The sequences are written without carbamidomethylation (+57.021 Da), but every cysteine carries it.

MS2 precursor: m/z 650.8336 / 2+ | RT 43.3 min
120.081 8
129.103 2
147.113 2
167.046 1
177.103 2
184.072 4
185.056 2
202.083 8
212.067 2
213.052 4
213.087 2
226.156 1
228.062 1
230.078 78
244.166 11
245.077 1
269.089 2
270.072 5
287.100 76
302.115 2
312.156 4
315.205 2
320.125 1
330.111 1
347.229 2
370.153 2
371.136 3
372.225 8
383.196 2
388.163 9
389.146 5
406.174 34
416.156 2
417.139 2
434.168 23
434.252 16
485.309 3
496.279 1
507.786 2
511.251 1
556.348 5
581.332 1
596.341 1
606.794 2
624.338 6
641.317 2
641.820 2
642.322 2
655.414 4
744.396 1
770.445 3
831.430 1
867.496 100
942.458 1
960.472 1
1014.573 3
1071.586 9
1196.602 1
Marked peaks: 147.113 y_1 | 244.166 y_2 | 315.205 y_3 | 372.225 y_4 | 485.309 y_5 | 556.348 y_6 | 655.414 y_7 | 770.445 y_8 | 867.496 y_9 | 434.252 y_9²⁺ | 1014.573 y_10 | 507.786 y_10²⁺ | 1071.586 y_11 | 230.078 b_2 | 287.100 b_3 | 434.168 b_4 | 129.103 y_1-H2O | 226.156 y_2-H2O | 212.067 b_2-H2O | 213.052 b_2-NH3 | 269.089 b_3-H2O | 270.072 b_3-NH3 | 416.156 b_4-H2O | 417.139 b_4-NH3 | 202.083 a_2 | 406.174 a_4 | 642.322 p-NH3²⁺ | 213.087 PD internal | 312.156 PDV internal | 320.125 DGF internal | 383.196 PDVA internal | 496.279 PDVAI internal | 120.081 imm F
Likeliest peptide: NDGFPDVAIGAPK
Conf.: secure, 99%
Also possible: none
Modifications: none
Chemical formula: C58H89N15O19
Intensity explained: 88%
From protein: Integrin alpha-9 (ITGA9, Q13797)

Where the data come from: Material from Homo sapiens was analysed. Fragmentation mode: HCD.